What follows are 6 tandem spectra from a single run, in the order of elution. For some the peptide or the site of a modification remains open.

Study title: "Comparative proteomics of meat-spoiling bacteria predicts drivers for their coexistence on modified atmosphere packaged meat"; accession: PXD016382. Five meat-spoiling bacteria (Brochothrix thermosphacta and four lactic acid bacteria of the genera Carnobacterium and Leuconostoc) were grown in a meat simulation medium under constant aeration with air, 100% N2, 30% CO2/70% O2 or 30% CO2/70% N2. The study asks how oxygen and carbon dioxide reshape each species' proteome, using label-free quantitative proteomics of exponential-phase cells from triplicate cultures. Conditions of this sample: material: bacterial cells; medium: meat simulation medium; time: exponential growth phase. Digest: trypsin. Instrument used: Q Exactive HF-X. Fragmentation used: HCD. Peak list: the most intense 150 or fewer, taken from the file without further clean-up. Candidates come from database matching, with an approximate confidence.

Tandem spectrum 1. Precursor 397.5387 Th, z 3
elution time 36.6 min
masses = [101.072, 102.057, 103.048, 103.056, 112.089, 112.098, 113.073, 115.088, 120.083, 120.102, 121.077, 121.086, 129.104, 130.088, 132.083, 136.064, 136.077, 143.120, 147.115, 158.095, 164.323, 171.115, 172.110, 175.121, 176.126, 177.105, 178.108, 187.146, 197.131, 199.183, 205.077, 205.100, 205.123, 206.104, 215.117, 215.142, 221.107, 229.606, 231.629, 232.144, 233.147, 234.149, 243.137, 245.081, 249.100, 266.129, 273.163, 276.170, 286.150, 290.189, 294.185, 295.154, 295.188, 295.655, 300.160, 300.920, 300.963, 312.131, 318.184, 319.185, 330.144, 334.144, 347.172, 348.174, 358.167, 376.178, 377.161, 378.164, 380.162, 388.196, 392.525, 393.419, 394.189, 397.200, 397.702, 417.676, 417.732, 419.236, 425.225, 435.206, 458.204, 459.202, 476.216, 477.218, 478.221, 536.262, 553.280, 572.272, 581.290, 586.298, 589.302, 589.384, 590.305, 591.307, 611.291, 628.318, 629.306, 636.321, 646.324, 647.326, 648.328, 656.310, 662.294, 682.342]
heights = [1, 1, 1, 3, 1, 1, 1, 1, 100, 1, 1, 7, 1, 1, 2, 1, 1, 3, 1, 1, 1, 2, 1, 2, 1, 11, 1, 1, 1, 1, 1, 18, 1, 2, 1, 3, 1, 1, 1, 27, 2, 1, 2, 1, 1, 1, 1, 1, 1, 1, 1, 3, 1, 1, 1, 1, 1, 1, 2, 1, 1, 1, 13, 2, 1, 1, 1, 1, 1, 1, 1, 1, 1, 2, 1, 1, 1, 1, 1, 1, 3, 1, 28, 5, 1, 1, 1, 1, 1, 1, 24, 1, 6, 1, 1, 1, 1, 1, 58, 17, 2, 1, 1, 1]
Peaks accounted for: 101.072 a1, 120.083 imm. F, 121.086 imm. F iso1, 129.104 y1-H2O, 130.088 y1-NH3, 147.115 y1, 249.100 b2-NH3, 266.129 b2, 276.170 y2-H2O, 294.185 y2, 295.188 y2 iso1, 376.178 b3-H2O, 377.161 b3-NH3, 378.164 b3-NH3 iso1, 394.189 b3, 425.225 y3, 536.262 y4-NH3, 553.280 y4, 636.321 b5
Hits:
- QHQIEQMFK at M+2	tentative

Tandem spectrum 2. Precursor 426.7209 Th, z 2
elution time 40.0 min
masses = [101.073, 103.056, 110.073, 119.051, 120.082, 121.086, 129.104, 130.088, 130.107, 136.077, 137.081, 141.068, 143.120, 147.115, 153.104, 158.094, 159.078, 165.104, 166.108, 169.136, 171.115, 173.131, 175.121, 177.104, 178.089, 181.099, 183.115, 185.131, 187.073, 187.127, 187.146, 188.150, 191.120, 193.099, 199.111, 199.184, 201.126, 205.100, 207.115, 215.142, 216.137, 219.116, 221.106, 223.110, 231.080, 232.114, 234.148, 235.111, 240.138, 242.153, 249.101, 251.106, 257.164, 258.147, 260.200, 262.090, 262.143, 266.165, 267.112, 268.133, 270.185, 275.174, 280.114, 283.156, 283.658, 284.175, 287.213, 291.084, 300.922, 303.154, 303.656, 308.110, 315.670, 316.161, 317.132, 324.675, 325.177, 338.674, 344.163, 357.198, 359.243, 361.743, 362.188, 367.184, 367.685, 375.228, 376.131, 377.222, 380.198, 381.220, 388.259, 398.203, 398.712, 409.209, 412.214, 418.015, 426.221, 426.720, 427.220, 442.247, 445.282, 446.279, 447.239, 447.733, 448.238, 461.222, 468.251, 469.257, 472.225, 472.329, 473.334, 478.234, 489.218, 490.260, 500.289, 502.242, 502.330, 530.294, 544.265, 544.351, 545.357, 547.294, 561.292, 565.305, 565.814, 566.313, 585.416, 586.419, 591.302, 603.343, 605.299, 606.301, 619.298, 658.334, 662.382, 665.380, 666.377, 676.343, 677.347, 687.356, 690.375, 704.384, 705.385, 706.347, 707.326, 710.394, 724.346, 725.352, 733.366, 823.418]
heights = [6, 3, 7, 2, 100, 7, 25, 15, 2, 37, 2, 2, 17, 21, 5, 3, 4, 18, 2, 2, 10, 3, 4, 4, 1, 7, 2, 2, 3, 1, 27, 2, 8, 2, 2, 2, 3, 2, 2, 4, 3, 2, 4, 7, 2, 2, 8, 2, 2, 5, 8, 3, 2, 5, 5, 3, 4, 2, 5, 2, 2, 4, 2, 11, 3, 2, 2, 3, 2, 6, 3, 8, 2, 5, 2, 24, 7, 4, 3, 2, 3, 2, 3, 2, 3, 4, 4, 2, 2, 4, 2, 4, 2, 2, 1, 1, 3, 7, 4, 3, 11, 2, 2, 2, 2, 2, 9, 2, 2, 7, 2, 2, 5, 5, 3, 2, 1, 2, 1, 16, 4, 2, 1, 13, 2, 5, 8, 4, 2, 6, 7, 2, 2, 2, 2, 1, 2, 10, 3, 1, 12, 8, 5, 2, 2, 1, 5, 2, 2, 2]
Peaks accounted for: 120.082 imm. F, 121.086 imm. F iso1, 129.104 y1-H2O, 130.088 y1-NH3, 130.107 y1-H2O iso1, 147.115 y1, 177.104 a2, 205.100 b2, 216.137 y2-H2O, 234.148 y2, 268.133 int(T[Dehydrated]PS), 283.156 y5 2+, 283.658 y5 2+ iso1, 315.670 y6-H2O 2+, 316.161 y6-NH3 2+, 324.675 y6 2+, 325.177 y6 2+ iso1, 367.184 b4-H2O, 381.220 y3, 426.720 p 2+, 427.220 p 2+ iso1, 468.251 y4, 469.257 y4 iso1, 472.225 b5, 547.294 y5-H2O, 565.305 y5, 566.313 y5 iso1, 591.302 a6, 619.298 b6
Hits:
- GFT[Dehydrated]PSFSK	fairly confident
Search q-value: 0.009; Residues the ladder does not order: G1-F2

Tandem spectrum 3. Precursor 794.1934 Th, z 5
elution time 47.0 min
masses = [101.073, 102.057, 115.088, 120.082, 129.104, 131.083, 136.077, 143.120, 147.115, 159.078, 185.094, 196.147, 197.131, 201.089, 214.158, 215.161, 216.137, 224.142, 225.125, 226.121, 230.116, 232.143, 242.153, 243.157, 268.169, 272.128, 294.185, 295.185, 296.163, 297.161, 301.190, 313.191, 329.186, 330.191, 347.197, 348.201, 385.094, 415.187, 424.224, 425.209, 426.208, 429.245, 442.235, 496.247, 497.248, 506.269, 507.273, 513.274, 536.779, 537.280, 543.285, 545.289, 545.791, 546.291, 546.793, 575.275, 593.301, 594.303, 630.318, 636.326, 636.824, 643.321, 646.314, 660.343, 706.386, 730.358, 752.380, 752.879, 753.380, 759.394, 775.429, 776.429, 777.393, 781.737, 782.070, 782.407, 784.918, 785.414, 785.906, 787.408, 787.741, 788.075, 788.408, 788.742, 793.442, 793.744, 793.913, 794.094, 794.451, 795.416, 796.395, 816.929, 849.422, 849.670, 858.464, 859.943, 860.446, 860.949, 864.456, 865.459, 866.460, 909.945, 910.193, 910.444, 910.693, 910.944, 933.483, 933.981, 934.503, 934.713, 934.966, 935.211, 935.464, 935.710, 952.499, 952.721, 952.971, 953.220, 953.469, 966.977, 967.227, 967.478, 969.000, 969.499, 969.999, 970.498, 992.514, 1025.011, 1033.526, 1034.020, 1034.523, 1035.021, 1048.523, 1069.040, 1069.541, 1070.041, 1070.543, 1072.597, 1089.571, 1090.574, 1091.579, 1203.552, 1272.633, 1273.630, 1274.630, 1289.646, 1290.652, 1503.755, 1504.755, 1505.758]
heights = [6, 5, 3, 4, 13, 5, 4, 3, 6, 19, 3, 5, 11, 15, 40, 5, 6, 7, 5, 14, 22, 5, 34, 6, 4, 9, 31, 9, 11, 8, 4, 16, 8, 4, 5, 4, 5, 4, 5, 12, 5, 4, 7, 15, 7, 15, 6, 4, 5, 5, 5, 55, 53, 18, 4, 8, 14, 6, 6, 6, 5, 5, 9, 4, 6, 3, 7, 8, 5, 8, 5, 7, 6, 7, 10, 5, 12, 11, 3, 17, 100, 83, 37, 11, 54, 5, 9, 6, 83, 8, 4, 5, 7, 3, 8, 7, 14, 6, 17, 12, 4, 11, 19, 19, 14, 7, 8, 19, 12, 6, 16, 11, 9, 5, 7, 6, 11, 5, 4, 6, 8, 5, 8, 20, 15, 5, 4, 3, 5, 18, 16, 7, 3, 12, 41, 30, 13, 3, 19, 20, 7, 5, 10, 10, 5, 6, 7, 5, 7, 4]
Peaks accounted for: no ion series assigned
Hits: no confident match

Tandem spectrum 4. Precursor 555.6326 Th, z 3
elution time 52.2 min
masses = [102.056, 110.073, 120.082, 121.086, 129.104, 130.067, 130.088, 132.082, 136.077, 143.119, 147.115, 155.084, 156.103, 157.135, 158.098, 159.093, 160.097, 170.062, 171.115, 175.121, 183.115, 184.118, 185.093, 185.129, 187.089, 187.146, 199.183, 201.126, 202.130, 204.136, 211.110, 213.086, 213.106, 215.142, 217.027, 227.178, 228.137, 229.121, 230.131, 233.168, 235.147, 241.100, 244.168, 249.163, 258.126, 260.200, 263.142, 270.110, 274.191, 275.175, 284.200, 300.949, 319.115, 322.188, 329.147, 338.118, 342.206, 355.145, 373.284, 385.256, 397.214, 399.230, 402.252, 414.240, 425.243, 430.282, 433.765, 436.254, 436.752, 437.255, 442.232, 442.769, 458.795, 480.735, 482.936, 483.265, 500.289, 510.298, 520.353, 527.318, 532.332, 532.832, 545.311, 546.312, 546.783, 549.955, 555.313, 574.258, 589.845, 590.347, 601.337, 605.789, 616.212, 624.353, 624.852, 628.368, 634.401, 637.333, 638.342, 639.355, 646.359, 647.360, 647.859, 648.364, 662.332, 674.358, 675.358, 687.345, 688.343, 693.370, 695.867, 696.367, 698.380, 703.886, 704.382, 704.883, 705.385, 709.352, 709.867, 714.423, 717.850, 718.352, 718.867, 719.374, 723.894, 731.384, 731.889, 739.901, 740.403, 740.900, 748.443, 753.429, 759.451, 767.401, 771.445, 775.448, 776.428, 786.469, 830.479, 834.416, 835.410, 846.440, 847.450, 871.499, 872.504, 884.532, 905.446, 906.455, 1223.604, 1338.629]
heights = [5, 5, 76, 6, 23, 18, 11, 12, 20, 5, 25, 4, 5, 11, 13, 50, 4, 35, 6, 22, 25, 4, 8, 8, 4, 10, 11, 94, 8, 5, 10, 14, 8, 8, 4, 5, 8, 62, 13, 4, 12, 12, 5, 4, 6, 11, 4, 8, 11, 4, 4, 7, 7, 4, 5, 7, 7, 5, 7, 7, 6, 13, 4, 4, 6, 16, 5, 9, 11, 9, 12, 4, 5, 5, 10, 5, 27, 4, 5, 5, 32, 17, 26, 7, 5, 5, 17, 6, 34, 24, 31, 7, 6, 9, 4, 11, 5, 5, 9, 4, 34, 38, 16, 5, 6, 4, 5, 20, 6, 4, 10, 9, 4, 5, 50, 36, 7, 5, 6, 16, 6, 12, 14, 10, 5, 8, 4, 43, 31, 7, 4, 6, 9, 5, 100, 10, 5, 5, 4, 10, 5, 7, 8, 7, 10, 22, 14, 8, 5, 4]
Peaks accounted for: 120.082 imm. F, 121.086 imm. F iso1, 136.077 imm. Y, 159.093 imm. W, 160.097 imm. W iso1, 175.121 y1, 230.131 a2, 258.126 b2, 355.145 b3-NH3, 402.252 y6 2+, 458.795 y7 2+, 532.332 y8 2+, 532.832 y8 2+ iso1, 549.955 p-NH3 3+, 589.845 y9 2+, 590.347 y9 2+ iso1, 647.360 y10 2+, 647.859 y10 2+ iso1, 648.364 y10 2+ iso2, 695.867 y11-NH3 2+, 696.367 y11-NH3 2+ iso1, 704.382 y11 2+, 704.883 y11 2+ iso1, 705.385 y11 2+ iso2, 731.384 y12-NH3 2+, 731.889 y12-NH3 2+ iso1, 739.901 y12 2+, 740.403 y12 2+ iso1, 740.900 y12 2+ iso2, 786.469 y6-NH3
Hits:
- WANN[Deamidated]DFLYVRPIR	confident
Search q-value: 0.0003; Residues the ladder does not order: Y8-I12

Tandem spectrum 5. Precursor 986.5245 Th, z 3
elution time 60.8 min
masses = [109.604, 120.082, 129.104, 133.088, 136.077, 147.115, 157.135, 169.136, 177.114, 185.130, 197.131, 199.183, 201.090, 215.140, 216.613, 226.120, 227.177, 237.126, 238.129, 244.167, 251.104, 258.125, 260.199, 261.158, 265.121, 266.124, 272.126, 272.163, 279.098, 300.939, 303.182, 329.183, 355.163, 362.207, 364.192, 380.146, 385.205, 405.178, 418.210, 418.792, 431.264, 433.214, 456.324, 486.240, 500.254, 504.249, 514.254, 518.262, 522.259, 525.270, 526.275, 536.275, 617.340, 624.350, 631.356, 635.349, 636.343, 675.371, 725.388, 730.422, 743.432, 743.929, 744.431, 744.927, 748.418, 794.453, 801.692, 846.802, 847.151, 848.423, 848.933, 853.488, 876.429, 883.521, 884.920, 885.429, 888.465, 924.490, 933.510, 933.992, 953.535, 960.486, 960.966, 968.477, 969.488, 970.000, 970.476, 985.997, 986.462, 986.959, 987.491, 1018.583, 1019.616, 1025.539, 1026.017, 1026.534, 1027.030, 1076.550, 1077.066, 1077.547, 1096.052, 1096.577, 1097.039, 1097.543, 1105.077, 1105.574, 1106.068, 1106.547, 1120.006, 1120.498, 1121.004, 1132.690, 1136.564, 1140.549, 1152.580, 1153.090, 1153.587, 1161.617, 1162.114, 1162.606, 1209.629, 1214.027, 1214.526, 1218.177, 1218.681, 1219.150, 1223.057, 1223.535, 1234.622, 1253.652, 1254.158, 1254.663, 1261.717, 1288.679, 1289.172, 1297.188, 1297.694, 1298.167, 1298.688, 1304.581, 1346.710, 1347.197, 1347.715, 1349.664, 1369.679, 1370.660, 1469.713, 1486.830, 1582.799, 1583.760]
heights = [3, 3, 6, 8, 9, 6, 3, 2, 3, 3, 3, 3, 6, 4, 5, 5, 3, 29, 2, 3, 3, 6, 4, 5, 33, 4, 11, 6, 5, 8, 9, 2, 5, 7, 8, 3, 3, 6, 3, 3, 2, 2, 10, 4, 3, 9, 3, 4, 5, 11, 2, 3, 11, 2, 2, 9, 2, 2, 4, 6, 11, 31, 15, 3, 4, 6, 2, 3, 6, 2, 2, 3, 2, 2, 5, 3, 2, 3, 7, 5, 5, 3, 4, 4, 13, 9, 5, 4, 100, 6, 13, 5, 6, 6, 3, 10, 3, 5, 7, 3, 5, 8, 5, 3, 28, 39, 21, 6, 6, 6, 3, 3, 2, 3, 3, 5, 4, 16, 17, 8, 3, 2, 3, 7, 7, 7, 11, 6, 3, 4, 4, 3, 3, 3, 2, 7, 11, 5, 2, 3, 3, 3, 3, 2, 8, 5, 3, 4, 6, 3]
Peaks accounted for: 129.104 y1-H2O, 136.077 imm. Y, 147.115 y1, 157.135 int(AL-CO), 185.130 int(AL), 197.131 int(TI-H2O), 199.183 int(LL-CO), 215.140 int(TI), 227.177 int(LL), 237.126 a2, 238.129 a2 iso1, 261.158 y2, 265.121 b2, 266.124 b2 iso1, 272.163 int(SAL), 329.183 int(TIN), 362.207 y3, 364.192 b3, 433.214 b4-H2O, 504.249 b5-H2O, 522.259 b5, 525.270 y4, 526.275 y4 iso1, 617.340 b6-H2O, 624.350 y5, 635.349 b6, 725.388 y6, 730.422 b7-H2O, 748.418 b7, 848.423 y15 2+, 853.488 y7, 960.486 y17-H2O 2+, 960.966 y17-NH3 2+, 969.488 y17 2+, 1025.539 y9, 1026.017 y18 2+, 1026.534 y9 iso1, 1076.550 y19 2+, 1096.052 y20-H2O 2+, 1105.077 y20 2+, 1105.574 y20 2+ iso1, 1106.068 y20 2+ iso2, 1140.549 y10, 1153.090 y21-NH3 2+, 1153.587 y21-NH3 2+ iso1, 1161.617 y21 2+, 1162.114 y21 2+ iso1, 1162.606 y21 2+ iso2, 1209.629 y22-NH3 2+, 1253.652 y23 2+, 1254.158 y23 2+ iso1, 1254.663 y23 2+ iso2, 1288.679 y24-NH3 2+, 1289.172 y24-NH3 2+ iso1, 1297.188 y24 2+, 1297.694 y24 2+ iso1, 1298.167 b24 2+, 1346.710 y25 2+, 1369.679 y12, 1582.799 y14
Hits:
- TYVSALLGTINQLNVTQDGDKTVYTNK at M+1	confident
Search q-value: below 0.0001; Residues the ladder does not order: T1-Y2, N11-Q12, N14-V15, T16-Q17, G19-D20

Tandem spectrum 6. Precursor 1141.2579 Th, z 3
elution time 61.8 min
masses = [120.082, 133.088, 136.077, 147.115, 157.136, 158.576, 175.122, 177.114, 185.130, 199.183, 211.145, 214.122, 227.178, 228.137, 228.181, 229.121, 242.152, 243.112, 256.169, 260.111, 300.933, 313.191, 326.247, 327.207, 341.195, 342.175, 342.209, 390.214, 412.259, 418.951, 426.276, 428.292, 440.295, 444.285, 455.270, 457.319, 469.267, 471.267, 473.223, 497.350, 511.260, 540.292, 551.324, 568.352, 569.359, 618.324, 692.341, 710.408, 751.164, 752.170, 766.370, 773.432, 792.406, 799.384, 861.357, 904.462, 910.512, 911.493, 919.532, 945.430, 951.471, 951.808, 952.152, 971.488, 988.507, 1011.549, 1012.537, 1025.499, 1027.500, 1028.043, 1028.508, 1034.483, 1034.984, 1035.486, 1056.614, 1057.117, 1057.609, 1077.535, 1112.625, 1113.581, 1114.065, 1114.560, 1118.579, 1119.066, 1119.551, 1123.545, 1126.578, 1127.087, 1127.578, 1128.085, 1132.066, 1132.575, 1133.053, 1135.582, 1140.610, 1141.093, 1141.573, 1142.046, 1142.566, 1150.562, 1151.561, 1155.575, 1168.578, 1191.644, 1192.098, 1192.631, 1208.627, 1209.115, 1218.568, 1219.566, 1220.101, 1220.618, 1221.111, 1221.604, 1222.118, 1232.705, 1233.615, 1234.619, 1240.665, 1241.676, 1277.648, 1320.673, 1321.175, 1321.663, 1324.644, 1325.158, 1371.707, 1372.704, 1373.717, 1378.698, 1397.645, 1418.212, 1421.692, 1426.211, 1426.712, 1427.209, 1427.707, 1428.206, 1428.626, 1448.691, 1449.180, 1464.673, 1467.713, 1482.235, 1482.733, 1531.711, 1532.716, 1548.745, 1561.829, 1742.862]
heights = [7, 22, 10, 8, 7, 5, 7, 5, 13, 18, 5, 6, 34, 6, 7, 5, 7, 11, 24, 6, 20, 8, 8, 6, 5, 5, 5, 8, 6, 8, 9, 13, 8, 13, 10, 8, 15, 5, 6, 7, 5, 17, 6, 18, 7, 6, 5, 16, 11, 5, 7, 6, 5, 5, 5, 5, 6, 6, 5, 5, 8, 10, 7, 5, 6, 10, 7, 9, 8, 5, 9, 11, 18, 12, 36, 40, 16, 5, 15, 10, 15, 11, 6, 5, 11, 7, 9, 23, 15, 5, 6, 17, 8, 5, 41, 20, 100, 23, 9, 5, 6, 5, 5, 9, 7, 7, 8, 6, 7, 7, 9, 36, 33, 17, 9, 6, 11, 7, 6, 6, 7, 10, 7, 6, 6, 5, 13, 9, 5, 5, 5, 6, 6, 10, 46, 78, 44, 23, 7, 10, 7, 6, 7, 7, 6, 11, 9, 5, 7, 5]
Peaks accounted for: 136.077 imm. Y, 147.115 y1, 157.136 a2, 185.130 b2, 256.169 b3, 341.195 y3, 426.276 b5, 540.292 y6, 710.408 y8, 773.432 b8, 904.462 b9, 910.512 y10, 1011.549 y11, 1112.625 y12, 1126.578 y22 2+, 1127.087 y22 2+ iso1, 1150.562 b11-H2O, 1151.561 b11-H2O iso1, 1168.578 b11, 1240.665 y13, 1241.676 y13 iso1, 1371.707 y14, 1372.704 y14 iso1, 1373.717 y14 iso2
Hits:
- ALALGVTM[Oxidation]MTYPDAVQEQIMQTTSIAVAGAHGK at M+2	tentative
- ALALGVTM[Oxidation]MTYPDAVQ[Deamidated]EQIMQTTSIAVAGAHGK at M+1	doubtful
- ALALGVTM[Oxidation]MTYPDAVQEQ[Deamidated]IMQTTSIAVAGAHGK at M+1	doubtful
A deamidated peptide is hard to tell from a heavier isotope of the unmodified one.